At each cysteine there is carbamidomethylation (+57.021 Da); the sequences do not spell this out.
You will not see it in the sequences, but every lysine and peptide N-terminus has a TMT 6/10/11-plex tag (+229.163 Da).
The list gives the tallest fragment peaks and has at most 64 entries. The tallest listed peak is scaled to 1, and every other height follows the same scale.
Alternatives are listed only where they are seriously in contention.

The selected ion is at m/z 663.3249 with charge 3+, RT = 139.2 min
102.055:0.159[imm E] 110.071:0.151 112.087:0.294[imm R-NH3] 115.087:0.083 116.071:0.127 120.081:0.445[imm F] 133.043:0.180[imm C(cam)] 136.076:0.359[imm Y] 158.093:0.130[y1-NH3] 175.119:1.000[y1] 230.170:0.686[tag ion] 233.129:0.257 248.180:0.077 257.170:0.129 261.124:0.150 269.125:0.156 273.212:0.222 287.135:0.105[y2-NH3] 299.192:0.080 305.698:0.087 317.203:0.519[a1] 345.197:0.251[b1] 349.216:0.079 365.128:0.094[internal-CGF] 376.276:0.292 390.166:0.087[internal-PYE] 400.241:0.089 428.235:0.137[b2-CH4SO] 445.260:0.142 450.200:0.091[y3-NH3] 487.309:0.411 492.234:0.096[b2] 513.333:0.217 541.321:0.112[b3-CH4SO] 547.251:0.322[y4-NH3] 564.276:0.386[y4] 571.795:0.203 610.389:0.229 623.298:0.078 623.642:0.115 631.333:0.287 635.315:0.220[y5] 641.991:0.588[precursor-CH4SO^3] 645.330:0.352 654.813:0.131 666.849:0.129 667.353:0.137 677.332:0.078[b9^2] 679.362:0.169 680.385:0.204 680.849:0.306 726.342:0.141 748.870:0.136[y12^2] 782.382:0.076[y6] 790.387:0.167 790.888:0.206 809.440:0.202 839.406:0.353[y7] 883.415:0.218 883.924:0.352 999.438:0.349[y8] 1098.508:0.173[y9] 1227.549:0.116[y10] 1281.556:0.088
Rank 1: DM[+15.9949]IREVCGFAPYER
Match confidence: confident, 99%
Monoisotopic mass: 1986.9495 Da
Share of listed intensity explained: 54%
Organism: Mus musculus

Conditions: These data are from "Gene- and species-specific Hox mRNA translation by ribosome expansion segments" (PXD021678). The sample was obtained from Mus musculus. The sample: strain: C3H/10T1/2; material: cell lysate; extract: 4xS1m aptamer RNA pulldown, RNase A eluate. The protein sample was treated with trypsin for digestion. Recorded with HCD fragmentation (instrument: LTQ Orbitrap Elite).